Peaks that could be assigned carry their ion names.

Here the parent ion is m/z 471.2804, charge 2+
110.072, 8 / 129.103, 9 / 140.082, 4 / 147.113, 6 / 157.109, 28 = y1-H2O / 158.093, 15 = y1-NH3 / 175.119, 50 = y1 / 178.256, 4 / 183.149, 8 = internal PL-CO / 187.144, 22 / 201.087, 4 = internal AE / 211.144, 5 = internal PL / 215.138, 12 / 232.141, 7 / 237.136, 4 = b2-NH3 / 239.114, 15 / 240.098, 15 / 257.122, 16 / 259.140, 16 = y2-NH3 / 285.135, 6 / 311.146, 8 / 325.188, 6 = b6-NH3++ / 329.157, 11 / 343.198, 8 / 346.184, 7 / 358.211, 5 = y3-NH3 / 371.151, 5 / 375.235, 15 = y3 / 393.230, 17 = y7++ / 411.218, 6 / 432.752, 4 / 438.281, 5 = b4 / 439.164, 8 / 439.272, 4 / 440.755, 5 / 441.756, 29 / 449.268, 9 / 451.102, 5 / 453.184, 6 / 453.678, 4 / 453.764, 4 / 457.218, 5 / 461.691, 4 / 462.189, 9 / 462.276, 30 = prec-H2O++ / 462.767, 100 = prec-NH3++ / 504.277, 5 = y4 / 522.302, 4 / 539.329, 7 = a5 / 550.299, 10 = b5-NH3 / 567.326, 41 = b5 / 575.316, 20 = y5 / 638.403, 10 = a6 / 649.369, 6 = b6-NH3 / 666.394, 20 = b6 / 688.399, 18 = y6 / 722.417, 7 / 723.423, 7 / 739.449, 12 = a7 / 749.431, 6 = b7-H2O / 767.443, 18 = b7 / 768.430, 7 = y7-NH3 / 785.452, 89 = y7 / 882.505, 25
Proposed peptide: RPLAEVTR, probability 99%
Intensity explained: 65%
Cleavages seen: 7 of 7
Precursor neutral mass: 940.546 Da
Stretches of unproven order: none

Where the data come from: Sample: Moorella thermoacetica ATCC 39073. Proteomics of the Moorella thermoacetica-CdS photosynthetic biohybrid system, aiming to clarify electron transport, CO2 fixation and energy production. The sample: strain: ATCC 39073. The proteins had been digested by trypsin. Peptides were fragmented with HCD and the spectra were recorded on Orbitrap Fusion Lumos.